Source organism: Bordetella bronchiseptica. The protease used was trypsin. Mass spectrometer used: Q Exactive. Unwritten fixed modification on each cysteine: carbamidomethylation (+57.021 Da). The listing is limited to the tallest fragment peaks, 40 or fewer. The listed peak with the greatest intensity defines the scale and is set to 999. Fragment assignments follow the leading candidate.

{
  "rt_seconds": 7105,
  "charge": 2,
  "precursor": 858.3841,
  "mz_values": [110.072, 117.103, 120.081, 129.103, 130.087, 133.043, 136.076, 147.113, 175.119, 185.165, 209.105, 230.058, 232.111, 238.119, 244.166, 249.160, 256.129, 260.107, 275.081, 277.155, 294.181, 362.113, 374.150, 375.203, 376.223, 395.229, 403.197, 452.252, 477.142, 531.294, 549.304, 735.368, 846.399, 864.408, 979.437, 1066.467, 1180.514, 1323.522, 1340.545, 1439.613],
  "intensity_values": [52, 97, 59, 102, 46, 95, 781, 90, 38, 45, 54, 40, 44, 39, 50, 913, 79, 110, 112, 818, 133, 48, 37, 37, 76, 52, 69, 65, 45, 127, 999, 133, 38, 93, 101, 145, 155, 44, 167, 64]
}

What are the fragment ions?
* 147.113 = y1 +K
* 294.181 = y2 +F
* 395.229 = y3 +T
* 452.252 = y4 +G
* 549.304 = y5 +P
* 735.368 = y7 +GE
* 864.408 = y8 +E
* 979.437 = y9 +D
* 1066.467 = y10 +S
* 1180.514 = y11 +N
* 1340.545 = y12 +C
* 1439.613 = y13 +V
* 277.155 = b2 +YL
* 376.223 = b3 +V
* 129.103 = y1-H2O
* 130.087 = y1-NH3
* 531.294 = y5-H2O
* 846.399 = y8-H2O
* 1323.522 = y12-NH3
* 249.160 = a2
* 232.111 = int. VC-CO
* 238.119 = int. PGT-H2O
* 256.129 = int. PGT
* 260.107 = int. VC
* 275.081 = int. CN
* 362.113 = int. CNS
* 374.150 = int. VCN
* 403.197 = int. PGTF
* 477.142 = int. CNSD
* 120.081 = imm F
* 133.043 = imm C(cam)
* 136.076 = imm Y

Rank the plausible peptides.
YLVCNSDEGEPGTFK
How sure: firm

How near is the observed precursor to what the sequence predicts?
Calculation gives m/z 858.3827, hence an error of +1.6 ppm.